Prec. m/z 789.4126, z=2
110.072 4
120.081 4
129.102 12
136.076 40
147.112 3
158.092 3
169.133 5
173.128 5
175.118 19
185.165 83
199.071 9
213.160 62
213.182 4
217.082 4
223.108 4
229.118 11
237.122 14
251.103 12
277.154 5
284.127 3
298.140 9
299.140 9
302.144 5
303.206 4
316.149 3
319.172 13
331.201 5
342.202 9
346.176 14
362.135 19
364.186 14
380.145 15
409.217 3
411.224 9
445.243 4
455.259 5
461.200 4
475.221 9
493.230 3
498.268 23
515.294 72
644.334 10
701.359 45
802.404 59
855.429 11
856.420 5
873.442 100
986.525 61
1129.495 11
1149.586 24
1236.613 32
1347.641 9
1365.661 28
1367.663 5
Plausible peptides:
1. IVESYLATGEPVGSR, 99%
Formula: C69H112N18O24
Monoisotopic mass: 1576.8097 Da
Matched intensity: 88%
Backbone bonds with an ion: 11 of 14
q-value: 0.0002
Observed mass: 1576.811 Da
Order taken from the database: I1-V2, P11-V12, G13-S14
Assignments:
110.072 4 unassigned
120.081 4 unassigned
129.102 12 unassigned
136.076 40 imm Y
147.112 3 unassigned
158.092 3 y1-NH3
169.133 5 unassigned
173.128 5 unassigned
175.118 19 y1
185.165 83 a2
199.071 9 internal-ES-H2O
213.160 62 b2
213.182 4 unassigned
217.082 4 internal-ES
223.108 4 internal-SY-CO
229.118 11 internal-VE
237.122 14 unassigned
251.103 12 internal-SY
277.154 5 internal-YL
284.127 3 unassigned
298.140 9 internal-VES-H2O
299.140 9 unassigned
302.144 5 y3-NH3
303.206 4 unassigned
316.149 3 internal-VES
319.172 13 y3
331.201 5 unassigned
342.202 9 b3
346.176 14 internal-SYL-H2O
362.135 19 internal-ESY-H2O
364.186 14 internal-SYL
380.145 15 internal-ESY
409.217 3 unassigned
411.224 9 b4-H2O
445.243 4 unassigned
455.259 5 unassigned
461.200 4 unassigned
475.221 9 unassigned
493.230 3 internal-ESYL
498.268 23 y5-NH3
515.294 72 y5
644.334 10 y6
701.359 45 y7
802.404 59 y8
855.429 11 y9-H2O
856.420 5 y9-NH3
873.442 100 y9
986.525 61 y10
1129.495 11 unassigned
1149.586 24 y11
1236.613 32 y12
1347.641 9 y13-H2O
1365.661 28 y13
1367.663 5 unassigned

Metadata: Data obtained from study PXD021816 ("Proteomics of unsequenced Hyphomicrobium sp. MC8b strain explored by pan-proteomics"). In terms of species, the sample is from Hyphomicrobium sp. MC8b. Recorded for this sample: strain: MC8b; material: cells; medium: mineral minimal medium; time: exponential phase; genome: PRJEB40967. The digest was prepared with trypsin. Acquired on Q Exactive HF.